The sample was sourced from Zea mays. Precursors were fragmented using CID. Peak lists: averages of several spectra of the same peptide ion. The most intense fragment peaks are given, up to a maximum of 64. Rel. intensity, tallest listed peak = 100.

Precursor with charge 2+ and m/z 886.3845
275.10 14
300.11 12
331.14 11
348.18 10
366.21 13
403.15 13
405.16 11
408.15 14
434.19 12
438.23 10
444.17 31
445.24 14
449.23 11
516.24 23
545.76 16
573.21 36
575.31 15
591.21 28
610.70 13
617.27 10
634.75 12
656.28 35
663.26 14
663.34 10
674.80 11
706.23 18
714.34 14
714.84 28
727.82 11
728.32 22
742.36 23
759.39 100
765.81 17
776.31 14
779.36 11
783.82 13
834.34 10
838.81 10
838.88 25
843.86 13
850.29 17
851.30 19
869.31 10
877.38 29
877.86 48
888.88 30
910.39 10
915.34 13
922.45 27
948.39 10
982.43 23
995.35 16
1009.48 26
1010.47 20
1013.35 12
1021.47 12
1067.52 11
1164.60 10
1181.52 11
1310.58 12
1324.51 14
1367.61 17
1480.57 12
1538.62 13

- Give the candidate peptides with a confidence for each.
  STESGEN[Deamidated]GSYPSLNNSK - 0.99

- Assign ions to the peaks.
  y3 at 348.18 | y5 at 575.31 | y7 at 759.39 | y8 at 922.45 | y9 at 1009.48 | y11 at 1181.52 | y12 at 1310.58 | y13 at 1367.61 | y14^2 at 727.82 | b4 at 405.16 | b6 at 591.21 | b7 at 706.23 | b9 at 850.29 | b10 at 1013.35 | b15 at 1538.62 | y7-17 at 742.36 | y15-17^2 at 783.82 | y16-17^2 at 834.34 | b3-18 at 300.11 | b5-18 at 444.17 | b6-18 at 573.21 | b10-18 at 995.35 | p-18^2 at 877.38 | p-17^2 at 877.86 | y9 13C at 1010.47

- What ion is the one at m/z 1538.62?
  m/z 1538.62 corresponds to b15, i.e. the first 15 residues (STESGENGSYPSLNN), charge 1+.

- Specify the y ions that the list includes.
  y3, y5, y7, y8, y9, y11, y12, y13 and y14.